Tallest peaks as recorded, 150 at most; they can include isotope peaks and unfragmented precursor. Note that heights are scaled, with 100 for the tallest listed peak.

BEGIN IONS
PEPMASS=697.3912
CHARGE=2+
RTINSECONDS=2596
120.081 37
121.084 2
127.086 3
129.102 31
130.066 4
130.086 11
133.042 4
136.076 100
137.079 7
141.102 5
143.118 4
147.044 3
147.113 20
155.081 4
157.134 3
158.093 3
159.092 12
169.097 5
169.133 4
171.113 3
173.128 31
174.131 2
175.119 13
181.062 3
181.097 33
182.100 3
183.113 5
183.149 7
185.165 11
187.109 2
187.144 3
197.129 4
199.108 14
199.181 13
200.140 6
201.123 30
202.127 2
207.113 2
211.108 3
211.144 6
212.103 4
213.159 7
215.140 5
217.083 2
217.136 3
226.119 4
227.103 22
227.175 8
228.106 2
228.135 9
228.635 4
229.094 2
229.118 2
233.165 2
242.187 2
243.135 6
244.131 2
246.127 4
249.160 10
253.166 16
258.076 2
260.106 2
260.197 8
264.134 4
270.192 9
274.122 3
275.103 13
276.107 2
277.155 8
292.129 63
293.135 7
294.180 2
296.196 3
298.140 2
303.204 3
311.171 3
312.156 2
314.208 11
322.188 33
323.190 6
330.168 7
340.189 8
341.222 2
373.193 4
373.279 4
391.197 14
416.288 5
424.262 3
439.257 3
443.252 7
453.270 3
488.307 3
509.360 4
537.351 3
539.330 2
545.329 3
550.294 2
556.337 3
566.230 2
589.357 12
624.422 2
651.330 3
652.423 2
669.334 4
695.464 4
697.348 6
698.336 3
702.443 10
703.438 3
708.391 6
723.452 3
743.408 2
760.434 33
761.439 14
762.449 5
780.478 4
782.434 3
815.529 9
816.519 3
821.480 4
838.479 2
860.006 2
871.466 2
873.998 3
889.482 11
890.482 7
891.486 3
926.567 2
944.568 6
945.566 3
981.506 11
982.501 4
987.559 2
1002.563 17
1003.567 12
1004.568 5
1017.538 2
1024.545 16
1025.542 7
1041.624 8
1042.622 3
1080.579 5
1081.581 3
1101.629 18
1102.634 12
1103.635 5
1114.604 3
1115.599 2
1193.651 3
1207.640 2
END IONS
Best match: SLLVC[Carbamidomethyl]IYELGVK - 99%
Modifications: carbamidomethylation on C5
Molecular formula: C64H108N14O18S
Calculated mass: 1392.7687 Da
Mass error: -0.6 ppm
Stretches of unproven order: S1-L2, G10-V11
Fragment ions: [(129.102, "y1-H2O"), (130.086, "y1-NH3"), (133.042, "immonium C(cam)"), (136.076, "immonium Y"), (137.079, "immonium Y M+1"), (147.113, "y1"), (173.128, "a2"), (174.131, "a2 M+1"), (183.113, "b2-H2O"), (201.123, "b2"), (202.127, "b2 M+1"), (296.196, "b3-H2O"), (303.204, "y3"), (314.208, "b3"), (373.193, "internal LVC[Carbamidomethyl]"), (416.288, "y4"), (545.329, "y5"), (566.230, "internal C[Carbamidomethyl]IYE"), (708.391, "y6"), (821.480, "y7"), (981.506, "y8"), (982.501, "y8 M+1"), (1080.579, "y9"), (1081.581, "y9 M+1"), (1193.651, "y10")]

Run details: Peptides were generated by digestion with trypsin. Instrument: Q Exactive HF; fragmentation: HCD.